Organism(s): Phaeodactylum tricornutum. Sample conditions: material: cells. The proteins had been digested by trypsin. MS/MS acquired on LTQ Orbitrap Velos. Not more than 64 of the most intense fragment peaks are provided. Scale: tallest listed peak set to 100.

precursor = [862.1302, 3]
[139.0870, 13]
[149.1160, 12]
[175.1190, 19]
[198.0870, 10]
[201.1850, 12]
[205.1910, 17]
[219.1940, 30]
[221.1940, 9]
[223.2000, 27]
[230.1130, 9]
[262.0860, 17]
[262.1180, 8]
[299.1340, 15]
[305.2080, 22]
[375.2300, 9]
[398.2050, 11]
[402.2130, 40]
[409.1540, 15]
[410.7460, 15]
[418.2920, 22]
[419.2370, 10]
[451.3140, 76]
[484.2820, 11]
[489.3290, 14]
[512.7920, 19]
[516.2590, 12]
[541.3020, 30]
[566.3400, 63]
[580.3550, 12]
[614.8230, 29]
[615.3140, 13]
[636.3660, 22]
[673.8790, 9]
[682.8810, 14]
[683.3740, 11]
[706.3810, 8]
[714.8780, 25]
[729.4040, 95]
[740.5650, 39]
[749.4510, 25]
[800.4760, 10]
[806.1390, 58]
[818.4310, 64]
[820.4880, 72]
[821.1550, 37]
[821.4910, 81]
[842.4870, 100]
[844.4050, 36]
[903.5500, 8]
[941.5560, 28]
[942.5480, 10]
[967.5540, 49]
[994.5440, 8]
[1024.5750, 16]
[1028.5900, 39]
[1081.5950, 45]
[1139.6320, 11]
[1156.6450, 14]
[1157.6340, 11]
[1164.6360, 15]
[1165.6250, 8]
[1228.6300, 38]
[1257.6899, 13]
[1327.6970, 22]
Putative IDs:
1) (itraq8)-LAM(ox)LAFGGM(ox)VTQSVLYDK(itraq8) | 0.99
Molecular formula: C102[13C]14H190N26[15N]2O33S2; Mass error: -8.3 ppm; Intensity explained: 51%; Order not fixed by the main ion series: none
Labelled peaks:
[139.0870, 13] [?]
[149.1160, 12] [?]
[175.1190, 19] [?]
[198.0870, 10] [?]
[201.1850, 12] [?]
[205.1910, 17] [?]
[219.1940, 30] [?]
[221.1940, 9] [?]
[223.2000, 27] [?]
[230.1130, 9] [int TQ]
[262.0860, 17] [int GGM(ox)]
[262.1180, 8] [int FGG]
[299.1340, 15] [?]
[305.2080, 22] [tag ion]
[375.2300, 9] [?]
[398.2050, 11] [?]
[402.2130, 40] [?]
[409.1540, 15] [int FGGM(ox)]
[410.7460, 15] [?]
[418.2920, 22] [b1]
[419.2370, 10] [?]
[451.3140, 76] [y1]
[484.2820, 11] [?]
[489.3290, 14] [b2]
[512.7920, 19] [?]
[516.2590, 12] [?]
[541.3020, 30] [?]
[566.3400, 63] [y2]
[580.3550, 12] [?]
[614.8230, 29] [?]
[615.3140, 13] [?]
[636.3660, 22] [b3]
[673.8790, 9] [?]
[682.8810, 14] [?]
[683.3740, 11] [?]
[706.3810, 8] [?]
[714.8780, 25] [?]
[729.4040, 95] [y3]
[740.5650, 39] [?]
[749.4510, 25] [b4]
[800.4760, 10] [?]
[806.1390, 58] [?]
[818.4310, 64] [?]
[820.4880, 72] [b5]
[821.1550, 37] [?]
[821.4910, 81] [?]
[842.4870, 100] [y4]
[844.4050, 36] [?]
[903.5500, 8] [b6-CH4SO]
[941.5560, 28] [y5]
[942.5480, 10] [?]
[967.5540, 49] [b6]
[994.5440, 8] [?]
[1024.5750, 16] [b7]
[1028.5900, 39] [y6]
[1081.5950, 45] [b8]
[1139.6320, 11] [?]
[1156.6450, 14] [y7]
[1157.6340, 11] [?]
[1164.6360, 15] [b9-CH4SO]
[1165.6250, 8] [?]
[1228.6300, 38] [b9]
[1257.6899, 13] [y8]
[1327.6970, 22] [b10]